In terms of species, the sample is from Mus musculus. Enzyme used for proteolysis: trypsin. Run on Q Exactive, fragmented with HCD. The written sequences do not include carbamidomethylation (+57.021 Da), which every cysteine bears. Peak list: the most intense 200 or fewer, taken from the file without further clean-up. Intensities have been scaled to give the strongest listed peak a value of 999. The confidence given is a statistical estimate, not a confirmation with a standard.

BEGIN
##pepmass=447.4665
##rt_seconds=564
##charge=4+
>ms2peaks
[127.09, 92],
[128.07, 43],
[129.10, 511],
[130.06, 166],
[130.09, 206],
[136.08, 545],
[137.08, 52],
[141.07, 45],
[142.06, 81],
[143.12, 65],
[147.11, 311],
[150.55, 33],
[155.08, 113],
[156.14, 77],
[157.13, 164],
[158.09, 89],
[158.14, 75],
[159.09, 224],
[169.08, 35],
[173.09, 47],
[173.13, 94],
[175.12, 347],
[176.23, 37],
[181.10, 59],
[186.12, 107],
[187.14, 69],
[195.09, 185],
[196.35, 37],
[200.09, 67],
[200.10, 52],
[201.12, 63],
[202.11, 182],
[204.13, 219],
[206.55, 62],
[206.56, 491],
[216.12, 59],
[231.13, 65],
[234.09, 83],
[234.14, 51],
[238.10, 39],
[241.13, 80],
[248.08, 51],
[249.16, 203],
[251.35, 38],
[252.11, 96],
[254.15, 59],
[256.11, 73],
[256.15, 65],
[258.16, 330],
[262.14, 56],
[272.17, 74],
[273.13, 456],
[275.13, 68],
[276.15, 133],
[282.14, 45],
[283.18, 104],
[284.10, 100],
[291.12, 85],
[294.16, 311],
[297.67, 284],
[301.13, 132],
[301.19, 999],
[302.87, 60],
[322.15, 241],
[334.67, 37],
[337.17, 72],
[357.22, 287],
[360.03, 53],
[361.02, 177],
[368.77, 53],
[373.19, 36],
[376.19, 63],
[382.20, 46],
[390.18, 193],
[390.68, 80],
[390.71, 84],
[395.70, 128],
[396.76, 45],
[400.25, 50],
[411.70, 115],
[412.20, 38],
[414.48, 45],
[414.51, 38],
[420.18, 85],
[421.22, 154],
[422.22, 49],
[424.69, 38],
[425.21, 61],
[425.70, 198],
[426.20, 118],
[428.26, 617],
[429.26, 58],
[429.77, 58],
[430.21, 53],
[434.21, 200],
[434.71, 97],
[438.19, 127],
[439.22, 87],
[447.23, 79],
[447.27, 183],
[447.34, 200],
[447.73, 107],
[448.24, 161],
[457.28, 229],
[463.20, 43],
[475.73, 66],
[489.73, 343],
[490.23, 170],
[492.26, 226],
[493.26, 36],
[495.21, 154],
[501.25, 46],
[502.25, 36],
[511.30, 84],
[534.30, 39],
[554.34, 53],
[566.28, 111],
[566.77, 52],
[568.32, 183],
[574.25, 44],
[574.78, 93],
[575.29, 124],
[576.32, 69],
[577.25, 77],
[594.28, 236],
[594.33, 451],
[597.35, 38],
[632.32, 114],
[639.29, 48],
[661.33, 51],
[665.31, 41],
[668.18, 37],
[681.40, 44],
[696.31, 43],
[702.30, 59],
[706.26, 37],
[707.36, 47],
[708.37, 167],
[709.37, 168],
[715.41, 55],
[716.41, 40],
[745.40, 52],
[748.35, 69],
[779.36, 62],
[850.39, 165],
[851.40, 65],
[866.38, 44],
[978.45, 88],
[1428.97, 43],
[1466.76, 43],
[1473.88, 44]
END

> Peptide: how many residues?
15 residues in total.

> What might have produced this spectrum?
LYHHNNAQLGM[Oxidation]AVM[Oxidation]R, almost certain

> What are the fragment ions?
428.26 y4-CH4SO
136.08 Imm-Y
175.12 y1
489.73 b8(2+)
258.16 y2-CH4SO
357.22 y3-CH4SO
322.15 y2
492.26 y4
249.16 a2
425.70 b7(2+)
390.18 b6(2+)
490.23 b8(2+) isotope
850.39 b7
421.22 y3
438.19 internal YHH
575.29 y5-CH4SO
426.20 b7(2+) isotope
632.32 y6-CH4SO
574.78 b10(2+)
158.09 y1-NH3
978.45 b8
390.68 b6(2+) isotope
851.40 b7 isotope
779.36 b6
429.26 y4-CH4SO isotope
137.08 Imm-Y isotope
745.40 y7-CH4SO
422.22 y3 isotope
639.29 y5
696.31 y6
665.31 b5
493.26 y4 isotope

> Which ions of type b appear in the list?
b5, b6, b7, b8 and b10.